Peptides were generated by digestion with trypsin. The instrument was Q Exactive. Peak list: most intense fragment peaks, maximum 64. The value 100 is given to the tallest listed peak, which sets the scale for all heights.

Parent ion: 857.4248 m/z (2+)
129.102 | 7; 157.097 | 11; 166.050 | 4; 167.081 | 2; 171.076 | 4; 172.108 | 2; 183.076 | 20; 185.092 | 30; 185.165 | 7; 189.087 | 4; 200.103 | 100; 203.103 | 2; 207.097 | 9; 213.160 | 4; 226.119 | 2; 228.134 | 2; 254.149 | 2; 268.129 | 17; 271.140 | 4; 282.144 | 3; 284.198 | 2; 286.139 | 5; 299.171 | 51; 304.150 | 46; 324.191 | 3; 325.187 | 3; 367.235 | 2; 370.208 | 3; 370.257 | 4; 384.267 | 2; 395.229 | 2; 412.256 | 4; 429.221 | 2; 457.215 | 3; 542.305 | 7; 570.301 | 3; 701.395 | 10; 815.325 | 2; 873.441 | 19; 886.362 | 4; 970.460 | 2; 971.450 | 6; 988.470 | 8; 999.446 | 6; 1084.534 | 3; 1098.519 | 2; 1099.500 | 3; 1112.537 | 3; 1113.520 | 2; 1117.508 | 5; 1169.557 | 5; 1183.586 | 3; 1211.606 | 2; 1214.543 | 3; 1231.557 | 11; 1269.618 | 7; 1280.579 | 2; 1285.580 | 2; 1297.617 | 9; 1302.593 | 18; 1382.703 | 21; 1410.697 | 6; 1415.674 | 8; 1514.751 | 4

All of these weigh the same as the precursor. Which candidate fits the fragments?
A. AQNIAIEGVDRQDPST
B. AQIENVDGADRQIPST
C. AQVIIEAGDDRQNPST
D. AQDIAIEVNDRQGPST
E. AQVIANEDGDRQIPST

Option: E; peptide: AQVIANEDGDRQIPST.

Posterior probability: 99%
Explained peaks: 200.103 b_2; 299.171 b_3; 304.150 y_3; 185.092 internal-PS; 1382.703 a_13; 183.076 b_2-NH3; 873.441 y_8; 1302.593 y_12; 157.097 internal-PS-CO; 1231.557 y_11; 701.395 y_6; 207.097 y_2; 1297.617 b_12; 1415.674 y_13; 988.470 y_9; 1269.618 a_12; 185.165 internal-VI-CO; 1410.697 b_13; 971.450 y_9-NH3; 286.139 y_3-H2O; 1117.508 y_10; 1169.557 b_11; 213.160 internal-VI; 412.256 b_4; 1514.751 y_14; 189.087 y_2-H2O; 1099.500 y_10-H2O; 457.215 internal-GDRQ; 282.144 b_3-NH3; 395.229 b_4-NH3; 228.134 internal-QV; 1280.579 b_12-NH3; 284.198 internal-VIA; 172.108 a_2; 970.460 y_9-H2O; 167.081 internal-PS-H2O